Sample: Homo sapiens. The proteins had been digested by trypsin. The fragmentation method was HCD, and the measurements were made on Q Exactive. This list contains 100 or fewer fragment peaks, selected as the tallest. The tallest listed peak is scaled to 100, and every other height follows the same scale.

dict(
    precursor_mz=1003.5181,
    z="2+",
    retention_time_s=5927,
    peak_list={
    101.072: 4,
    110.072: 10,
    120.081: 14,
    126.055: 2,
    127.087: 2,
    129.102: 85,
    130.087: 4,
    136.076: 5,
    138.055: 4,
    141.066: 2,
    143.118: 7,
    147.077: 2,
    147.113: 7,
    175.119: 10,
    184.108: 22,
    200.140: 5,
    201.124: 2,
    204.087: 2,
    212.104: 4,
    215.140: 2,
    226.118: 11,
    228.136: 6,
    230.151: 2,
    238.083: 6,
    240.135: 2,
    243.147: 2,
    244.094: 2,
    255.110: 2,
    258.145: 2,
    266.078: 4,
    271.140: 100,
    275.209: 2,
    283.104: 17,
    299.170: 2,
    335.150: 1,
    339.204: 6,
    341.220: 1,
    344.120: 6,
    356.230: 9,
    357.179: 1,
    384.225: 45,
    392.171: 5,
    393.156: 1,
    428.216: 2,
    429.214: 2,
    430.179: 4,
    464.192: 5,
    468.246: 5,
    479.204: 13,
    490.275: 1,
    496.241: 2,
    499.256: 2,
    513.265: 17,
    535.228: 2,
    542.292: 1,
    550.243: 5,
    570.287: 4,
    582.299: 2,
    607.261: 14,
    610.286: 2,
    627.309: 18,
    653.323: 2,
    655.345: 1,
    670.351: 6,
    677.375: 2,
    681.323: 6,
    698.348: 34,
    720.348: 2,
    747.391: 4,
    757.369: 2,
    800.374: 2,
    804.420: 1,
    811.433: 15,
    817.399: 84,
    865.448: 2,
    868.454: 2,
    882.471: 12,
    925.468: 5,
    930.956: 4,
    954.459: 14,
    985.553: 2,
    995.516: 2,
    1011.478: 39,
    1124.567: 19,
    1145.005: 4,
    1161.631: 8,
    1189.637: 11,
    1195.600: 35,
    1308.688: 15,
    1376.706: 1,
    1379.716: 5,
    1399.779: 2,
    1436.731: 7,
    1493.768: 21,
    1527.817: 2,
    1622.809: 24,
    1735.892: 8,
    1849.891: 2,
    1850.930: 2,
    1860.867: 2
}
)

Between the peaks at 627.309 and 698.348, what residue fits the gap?
The step is 71.039; alanine (A) has residue mass 71.037 and matches it.

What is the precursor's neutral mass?
By the relation M = (m/z − 1.00728) × 2, M is 2005.022 Da.

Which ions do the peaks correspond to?
271.14: b2
129.10: a1
817.40: y8
384.23: b3
1011.48: y10
1195.60: y12
698.35: b7
1622.81: y17
1493.77: y16
1124.57: y11
627.31: b6
513.27: b4
1308.69: y13
811.43: b8
607.26: y6
954.46: y9
479.20: y4
882.47: b9
1189.64: b12
175.12: y1
110.07: H immonium
356.23: a3
1735.89: y18
1161.63: a12
1436.73: y15
339.20: PLGA internal
228.14: NI internal
681.32: b7-NH3
670.35: a7
1379.72: y14
925.47: y19++
392.17: y3
200.14: NI-CO internal
550.24: y5
747.39: y16++
570.29: b5
720.35: y7
800.37: y8-NH3
1399.78: b14
610.29: b6-NH3
1527.82: b16
496.24: b4-NH3
244.09: EGG internal
243.15: a2
868.45: y18++
865.45: b9-NH3
299.17: GGAI internal
357.18: NIE internal
542.29: a5
335.15: y2

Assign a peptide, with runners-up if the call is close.
[Carbamidomethyl]-VNIEGGAIALGHPLGASGC[Carbamidomethyl]R
Certainty: 85%
Close rivals: none of these (prob. 15%)

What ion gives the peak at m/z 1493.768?
The peak at m/z 1493.768 comes from y16, that is, the last 16 residues (GGAIALGHPLGASGCR), charge 1+.

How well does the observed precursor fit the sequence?
The computed m/z is 1003.5154; the error is therefore +2.6 ppm.

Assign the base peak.
The ion at m/z 271.140 is b2, corresponding to the first 2 residues (VN), charge 1+.